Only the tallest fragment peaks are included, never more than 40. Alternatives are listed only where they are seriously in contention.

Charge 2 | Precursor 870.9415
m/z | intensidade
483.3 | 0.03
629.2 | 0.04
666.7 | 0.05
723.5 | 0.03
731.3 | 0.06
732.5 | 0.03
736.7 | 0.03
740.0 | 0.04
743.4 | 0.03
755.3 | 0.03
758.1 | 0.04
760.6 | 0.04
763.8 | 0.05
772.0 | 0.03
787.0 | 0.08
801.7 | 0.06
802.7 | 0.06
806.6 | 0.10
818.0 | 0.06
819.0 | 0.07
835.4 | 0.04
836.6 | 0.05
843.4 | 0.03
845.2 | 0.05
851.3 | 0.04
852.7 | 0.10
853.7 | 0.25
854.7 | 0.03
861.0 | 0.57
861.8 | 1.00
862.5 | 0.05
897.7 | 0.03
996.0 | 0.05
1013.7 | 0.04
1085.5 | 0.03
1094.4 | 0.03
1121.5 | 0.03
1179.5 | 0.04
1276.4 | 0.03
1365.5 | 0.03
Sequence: EESEKQLHLAEAQTK
Assignment confidence: fairly high
PTMs: none
Matched intensity: 38%
Cleavages seen: 5 of 14
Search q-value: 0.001
From protein: Ribosome-binding protein 1 (Rrbp1, Q99PL5)
Position in protein: 1250-1264
Species: Mus musculus
Fragment ions:
731.3,b6+
743.4,y7-NH3+
760.6,y7+
806.6,y14++
861.8,precursor-H2O++
1094.4,b9+
1121.5,y10-NH3+
1365.5,b12+

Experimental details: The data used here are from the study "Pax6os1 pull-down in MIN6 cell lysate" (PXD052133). The sample material stems from Mus musculus. Sample details: strain: MIN6; material: cell lysate; treatment: RNA pull-down; bait: Pax6os1 (heavy) mixed with Slc16a1 3' UTR control (light). The proteins underwent trypsin digestion. Instrument: Orbitrap Fusion, CID. Fragments were measured at unit resolution, so match them within 0.5 m/z.